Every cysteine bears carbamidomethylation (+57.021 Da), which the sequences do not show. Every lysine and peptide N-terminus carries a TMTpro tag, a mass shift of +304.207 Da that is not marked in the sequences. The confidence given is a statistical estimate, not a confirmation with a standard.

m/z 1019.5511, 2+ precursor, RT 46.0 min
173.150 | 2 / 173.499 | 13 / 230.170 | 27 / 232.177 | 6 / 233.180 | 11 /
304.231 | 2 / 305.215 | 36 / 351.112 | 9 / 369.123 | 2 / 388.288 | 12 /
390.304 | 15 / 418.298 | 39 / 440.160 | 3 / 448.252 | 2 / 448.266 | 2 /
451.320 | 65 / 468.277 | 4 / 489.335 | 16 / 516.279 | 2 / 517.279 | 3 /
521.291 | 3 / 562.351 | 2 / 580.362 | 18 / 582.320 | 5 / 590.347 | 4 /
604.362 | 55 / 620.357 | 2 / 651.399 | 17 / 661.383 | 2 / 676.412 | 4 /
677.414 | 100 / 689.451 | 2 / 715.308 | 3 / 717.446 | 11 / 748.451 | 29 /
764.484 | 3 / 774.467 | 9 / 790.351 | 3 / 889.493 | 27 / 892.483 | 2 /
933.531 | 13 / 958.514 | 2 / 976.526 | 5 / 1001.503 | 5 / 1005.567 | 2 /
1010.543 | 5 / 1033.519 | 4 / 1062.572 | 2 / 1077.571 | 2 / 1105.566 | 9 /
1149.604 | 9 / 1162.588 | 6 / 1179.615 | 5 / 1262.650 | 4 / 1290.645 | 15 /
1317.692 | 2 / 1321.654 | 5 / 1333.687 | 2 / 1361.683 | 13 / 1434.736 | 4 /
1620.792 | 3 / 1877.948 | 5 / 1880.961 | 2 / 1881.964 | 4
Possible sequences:
  LADLGDSEGQAPEK 99%
Modifications: only the fixed ones
Chemical formula: C75[13C]14H146N18[15N]4O31
Calculated monoisotopic mass: 2037.0875 Da
Precursor mass error: +0.1 ppm
Intensity explained: 75%
Backbone bonds with an ion: 13 of 13
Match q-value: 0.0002
From protein: G-patch domain and KOW motifs-containing protein (Gpkow, G3V8Z3)
Location: 30-43
Neutral mass: 2037.088 Da
Order taken from the database: none
Marked peaks: 677.414 [y3]; 451.320 [y1]; 604.362 [b3]; 418.298 [b1]; 305.215 [cleaved tag]; 748.451 [y4]; 889.493 [b6]; 580.362 [y2]; 489.335 [b2]; 390.304 [a1]; 1290.645 [b10]; 1361.683 [b11]; 933.531 [y6]; 717.446 [b4]; 1105.566 [b8]; 1149.604 [y8]; 774.467 [b5]; 1162.588 [b9]; 976.526 [b7]; 1010.543 [precursor-H2O^2]; 1321.654 [y10]; 1262.650 [a10]; 1434.736 [y11]; 1620.792 [y13]; 1062.572 [y7]; 958.514 [b7-H2O]; 1333.687 [a11]; 1077.571 [a8]; 562.351 [y2-H2O]; 689.451 [a4]

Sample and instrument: The sample material stems from Rattus norvegicus. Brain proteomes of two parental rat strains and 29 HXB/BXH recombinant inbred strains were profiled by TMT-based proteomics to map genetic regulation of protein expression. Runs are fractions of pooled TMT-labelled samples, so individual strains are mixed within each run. Sample conditions: material: whole brain. Digestion of the proteins employed trypsin. The measurements used Orbitrap Fusion as the mass spectrometer and HCD for fragmentation.